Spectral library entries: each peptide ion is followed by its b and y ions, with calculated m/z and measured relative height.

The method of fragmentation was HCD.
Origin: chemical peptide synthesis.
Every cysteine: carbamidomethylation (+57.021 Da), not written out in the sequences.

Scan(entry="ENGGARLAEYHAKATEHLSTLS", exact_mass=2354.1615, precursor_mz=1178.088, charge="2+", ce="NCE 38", peak_mz=[110.071,918.443,898.438,1198.560,1061.501,1269.597,974.985,1397.692,849.913,599.784,699.350,769.395,657.357,585.274,635.302], abundance=[1000,763,660,574,483,457,438,349,272,270,245,237,229,175,172], label=["imm(H)","b17²⁺","b9","b11","b10","b12","b18²⁺","b13","b16²⁺","b11²⁺","b13²⁺","b8","y6","b6","b12²⁺"])

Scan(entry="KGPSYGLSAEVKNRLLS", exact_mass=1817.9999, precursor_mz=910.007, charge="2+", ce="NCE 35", peak_mz=[1116.637,1286.743,829.525,1029.605,958.568,730.457,602.362,845.960,1229.721,817.449,857.486,703.377,1449.806,533.272,744.402,488.319,990.489,186.124,725.407,590.293,643.875,1089.557,790.409,370.208,768.923,800.944,558.822,283.176,861.446,1536.838,666.351], abundance=[1000,766,456,443,338,330,300,265,262,249,190,136,134,127,124,104,98,93,79,71,70,68,67,66,63,61,53,51,48,47,23], label=["y10","y12","y7","y9","y8","y6","y5","y16²⁺","y11","y15²⁺","b16²⁺","b7","y13","b5","b14²⁺","y4","b10","b2","y13²⁺","b6","y12²⁺","b11","b8","b4","y14²⁺","b15²⁺","y10²⁺","b3","b9","y14","b13²⁺"])

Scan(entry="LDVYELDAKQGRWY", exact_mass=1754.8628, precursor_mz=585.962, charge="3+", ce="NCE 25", peak_mz=[764.383,714.849,821.897,229.118,633.317,328.187,568.796,454.741,709.342,581.283,512.254,620.293,908.474,837.437,491.250,1023.501,848.404,419.222,182.081,1136.585,368.160,733.377,524.262,524.271,1265.627,355.174,694.862], abundance=[1000,879,620,410,315,115,106,95,46,36,34,26,20,13,13,12,11,10,10,7,6,5,4,4,4,4,2], label=["y12²⁺","y11²⁺","y13²⁺","b2","y10²⁺","b3","y9²⁺","y7²⁺","y5","y4","y8²⁺","b5","y7","y6","b4","y8","b7","y6²⁺","y1","y9","y2","b6","y3","b9²⁺","y10","y5²⁺","b12²⁺"])

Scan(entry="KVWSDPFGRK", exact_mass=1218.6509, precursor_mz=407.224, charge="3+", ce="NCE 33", peak_mz=[507.304,604.357,302.682,360.235,616.309,806.416,147.113,719.383,414.250,228.171,496.751,501.282,254.156,992.495,713.362,403.711,546.285,180.621,357.184,207.629,430.719,860.430], abundance=[1000,736,731,594,237,146,83,62,57,55,49,48,28,20,13,12,11,6,6,5,4,2], label=["y4","y5","y5²⁺","y3","b5","y7","y1","y6","b3","b2","y8²⁺","b4","y4²⁺","y8","b6","y7²⁺","y9²⁺","y3²⁺","b6²⁺","b3²⁺","b7²⁺","b7"])

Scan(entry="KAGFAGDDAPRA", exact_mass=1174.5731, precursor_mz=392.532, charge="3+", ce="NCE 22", peak_mz=[343.209,529.273,762.342,414.246,404.229,475.266,532.288,647.315,644.300,172.108,381.674,701.321,207.627,238.137,246.156,324.161,266.648,322.654,265.140,200.139,257.161,833.379,351.164,772.358,417.193,386.683], abundance=[1000,310,301,296,247,245,176,127,84,79,65,56,34,29,29,28,28,25,23,19,17,14,6,6,5,4], label=["y3","y5","b8","y4","b4","b5","b6","b7","y6","y3²⁺","b8²⁺","y7","y4²⁺","b5²⁺","y2","b7²⁺","b6²⁺","y6²⁺","y5²⁺","b2","b3","b9","y7²⁺","y8","b9²⁺","y8²⁺"])

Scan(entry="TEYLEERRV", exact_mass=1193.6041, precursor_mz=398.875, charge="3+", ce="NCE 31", peak_mz=[482.764,547.285,401.233,280.169,231.098,215.648,344.690,430.288,274.187,688.374,118.086,539.270,559.331,801.458], abundance=[1000,415,219,214,140,116,67,36,33,27,21,20,16,13], label=["y7²⁺","y8²⁺","y6²⁺","y4²⁺","b2","y3²⁺","y5²⁺","y3","y2","y5","y1","b8²⁺","y4","y6"])

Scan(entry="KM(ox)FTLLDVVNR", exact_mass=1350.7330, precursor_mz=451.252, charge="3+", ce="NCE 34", peak_mz=[602.326,388.230,487.299,637.338,289.162,175.119,524.254,715.410,865.449,276.138,423.206,244.153,750.422,194.619,262.630,212.107,375.715,358.208,433.228,301.666,964.517,319.173,828.494], abundance=[1000,978,543,436,327,285,170,118,79,61,41,38,29,19,14,8,7,6,6,5,5,5,3], label=["y5","y3","y4","b5","y2","y1","b4","y6","b7","b2","b3","y4²⁺","b6","y3²⁺","b4²⁺","b3²⁺","b6²⁺","y6²⁺","b7²⁺","y5²⁺","b8","b5²⁺","y7"])

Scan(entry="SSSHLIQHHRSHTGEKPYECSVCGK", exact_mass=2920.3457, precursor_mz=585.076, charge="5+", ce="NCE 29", peak_mz=[550.265,677.976,723.662,710.296,175.071,364.165,707.310,704.353,820.380,753.389,512.246,355.652,445.728,632.289,839.339,204.134,505.559,625.330,463.233,147.113,469.904], abundance=[1000,549,402,306,251,219,191,156,156,155,153,148,140,133,130,125,124,124,111,110,109], label=["y5","y17³⁺","y18³⁺","y6","b2","y3","y12²⁺","b12²⁺","b21³⁺","b7","b5","y6²⁺","b8²⁺","y16³⁺","y7","y2","y13³⁺","b6","y4","y1","b12³⁺"])

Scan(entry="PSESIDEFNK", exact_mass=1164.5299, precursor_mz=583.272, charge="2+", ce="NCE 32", peak_mz=[1068.484,185.092,852.410,981.452,652.294,261.156,408.224,537.267,401.167,314.135,147.113,765.378,629.278,758.320,514.251,905.389,1019.432], abundance=[1000,525,483,437,363,348,337,280,211,200,177,167,143,73,48,34,16], label=["y9","b2","y7","y8","y5","y2","y3","y4","b4","b3","y1","y6","b6","b7","b5","b8","b9"])

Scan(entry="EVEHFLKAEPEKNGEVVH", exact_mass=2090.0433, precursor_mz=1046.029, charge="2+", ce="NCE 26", peak_mz=[968.494,1083.547,1008.511,156.077,918.960,1208.591,867.452,255.145,755.372,642.288,954.504,1137.553,1336.686,495.220,883.467,1449.770,931.973,654.321,354.214,540.278,782.416,1935.981,981.508,1737.844,869.426,1596.838], abundance=[1000,446,432,386,352,280,262,256,235,214,198,161,143,135,134,116,112,109,101,82,77,72,60,59,56,39], label=["b17²⁺","b9","y9","y1","b16²⁺","y11","y15²⁺","y2","b6","b5","b8","y10","y12","b4","b7","y13","y16²⁺","y6","y3","y5","y7","b17","y17²⁺","b15","b15²⁺","y14"])